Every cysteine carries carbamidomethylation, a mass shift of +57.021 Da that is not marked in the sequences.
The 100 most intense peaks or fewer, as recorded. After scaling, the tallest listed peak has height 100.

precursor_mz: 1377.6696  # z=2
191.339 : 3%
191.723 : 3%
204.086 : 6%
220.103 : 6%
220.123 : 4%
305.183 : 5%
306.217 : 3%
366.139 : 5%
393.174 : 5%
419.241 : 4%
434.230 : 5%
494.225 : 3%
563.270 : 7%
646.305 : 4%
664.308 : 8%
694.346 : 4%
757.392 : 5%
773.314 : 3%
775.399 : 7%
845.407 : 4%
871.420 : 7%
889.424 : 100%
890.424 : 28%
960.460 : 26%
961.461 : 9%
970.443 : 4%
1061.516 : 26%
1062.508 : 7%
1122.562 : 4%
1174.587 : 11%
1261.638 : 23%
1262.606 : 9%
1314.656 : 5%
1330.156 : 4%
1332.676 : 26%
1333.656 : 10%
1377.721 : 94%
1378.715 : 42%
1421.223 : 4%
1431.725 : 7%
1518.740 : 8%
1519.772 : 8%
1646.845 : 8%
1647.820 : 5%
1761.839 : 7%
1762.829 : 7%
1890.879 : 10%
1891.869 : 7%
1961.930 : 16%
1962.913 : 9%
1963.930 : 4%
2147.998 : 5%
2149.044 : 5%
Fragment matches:
- y3, 305.183
- y4, 434.230
- y5, 563.270
- y6, 664.308
- y8, 889.424
- y9, 960.460
- y10, 1061.516
- y11, 1174.587
- y12, 1261.638
- y13, 1332.676
- y14, 1431.725
- y15, 1518.740
- y16, 1646.845
- y17, 1761.839
- y18, 1890.879
- y19, 1961.930
- y21, 2147.998
- b7, 694.346
- y6-H2O, 646.305
- y8-H2O, 871.420
- y13-H2O, 1314.656
- b8-H2O, 775.399
- int(SSFA), 393.174
- y8 isotope, 890.424
- y9 isotope, 961.461
- y17 isotope, 1762.829
- y18 isotope, 1891.869
Peptide candidates:
* LSSFATSVAEDQSVASLTAPQTEETGK - 0.99
Precursor error: +0.1 ppm
Measured neutral mass: 2753.325 Da
Order taken from the database: L1-T6, P20-Q21, T25-K27

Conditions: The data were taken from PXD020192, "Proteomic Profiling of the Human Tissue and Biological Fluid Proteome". This one is from Homo sapiens. The sample: material: frontal cortex; clinical group: normal. Enzyme: trypsin. Note that the data were acquired on Q Exactive HF with HCD fragmentation.